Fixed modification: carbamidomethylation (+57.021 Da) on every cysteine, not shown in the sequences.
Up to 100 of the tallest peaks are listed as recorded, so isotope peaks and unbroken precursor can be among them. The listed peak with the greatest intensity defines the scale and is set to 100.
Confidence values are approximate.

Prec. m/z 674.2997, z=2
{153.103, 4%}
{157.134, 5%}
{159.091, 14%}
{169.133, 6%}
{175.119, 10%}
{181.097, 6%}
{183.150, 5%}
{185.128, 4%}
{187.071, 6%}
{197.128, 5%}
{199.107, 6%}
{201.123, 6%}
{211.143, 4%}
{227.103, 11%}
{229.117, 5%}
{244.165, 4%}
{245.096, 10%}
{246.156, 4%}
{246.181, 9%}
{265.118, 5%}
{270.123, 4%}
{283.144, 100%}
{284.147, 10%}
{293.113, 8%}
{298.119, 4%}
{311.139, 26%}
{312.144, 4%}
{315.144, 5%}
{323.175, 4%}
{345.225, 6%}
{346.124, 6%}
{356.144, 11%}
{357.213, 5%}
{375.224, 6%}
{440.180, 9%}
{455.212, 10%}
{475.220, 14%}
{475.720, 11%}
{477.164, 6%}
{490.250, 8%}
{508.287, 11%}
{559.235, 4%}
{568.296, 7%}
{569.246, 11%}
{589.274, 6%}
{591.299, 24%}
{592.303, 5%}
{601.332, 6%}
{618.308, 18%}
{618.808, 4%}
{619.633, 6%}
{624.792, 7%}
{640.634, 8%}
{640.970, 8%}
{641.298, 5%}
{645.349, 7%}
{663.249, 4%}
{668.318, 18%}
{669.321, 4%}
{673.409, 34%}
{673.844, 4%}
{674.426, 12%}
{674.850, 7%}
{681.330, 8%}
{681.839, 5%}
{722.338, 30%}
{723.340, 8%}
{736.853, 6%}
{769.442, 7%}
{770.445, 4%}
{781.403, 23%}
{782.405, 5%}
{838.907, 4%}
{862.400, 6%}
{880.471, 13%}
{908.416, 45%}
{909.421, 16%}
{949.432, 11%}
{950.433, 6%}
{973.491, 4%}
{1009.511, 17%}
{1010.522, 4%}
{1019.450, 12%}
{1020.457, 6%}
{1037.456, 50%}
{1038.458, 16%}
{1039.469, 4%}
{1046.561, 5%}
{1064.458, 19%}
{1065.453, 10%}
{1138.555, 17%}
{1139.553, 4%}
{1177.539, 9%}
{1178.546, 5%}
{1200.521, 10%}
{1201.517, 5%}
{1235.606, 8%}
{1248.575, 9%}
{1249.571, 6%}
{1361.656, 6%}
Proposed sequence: FYEWMTDEVK - very high, 99%
Modifications: none | Cleavages seen: 8 of 9 | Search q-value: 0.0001 | Source protein: Ferredoxin oxidoreductase beta subunit (forB2, O67230) | Location: 264-273 | Observed mass: 1346.585 Da
Peaks accounted for:
m/z 246.181: y2
m/z 375.224: y3
m/z 490.250: y4
m/z 591.299: y5
m/z 722.338: y6
m/z 908.416: y7
m/z 1037.456: y8
m/z 1200.521: y9
m/z 311.139: b2
m/z 440.180: b3
m/z 357.213: y3-18
m/z 1019.450: y8-18
m/z 283.144: a2
m/z 346.124: internal-TDE
m/z 477.164: internal-MTDE
m/z 159.091: imm W
m/z 284.147: a2 isotope
m/z 312.144: b2 isotope
m/z 592.303: y5 isotope
m/z 723.340: y6 isotope
m/z 909.421: y7 isotope
m/z 1020.457: y8-18 isotope
m/z 1038.458: y8 isotope
m/z 1039.469: y8 2nd isotope
m/z 1201.517: y9 isotope
Likely also present: VPM[Oxidation]WQLAIDSGCHYVAR/3 at m/z 673.66, with y1 175.119, b2 197.128, y2 246.156, y3 345.225, y4 508.287, y5 645.349, y7 862.400, y8 949.432, y9 1064.458, y10 1177.539, y11 1248.575, y12 1361.656

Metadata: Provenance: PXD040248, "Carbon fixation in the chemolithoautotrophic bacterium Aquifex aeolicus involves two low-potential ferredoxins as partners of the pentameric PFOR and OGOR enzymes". The biological source of the sample is Aquifex aeolicus. Conditions of this sample: strain: VF5; material: cells; medium: SME mineral medium with thiosulfate under H2/CO2; time: late exponential phase; extract: total protein extract (5% SDS), S-Trap digestion. The protease here was trypsin. Instrument used: Q Exactive. Fragmentation used: HCD.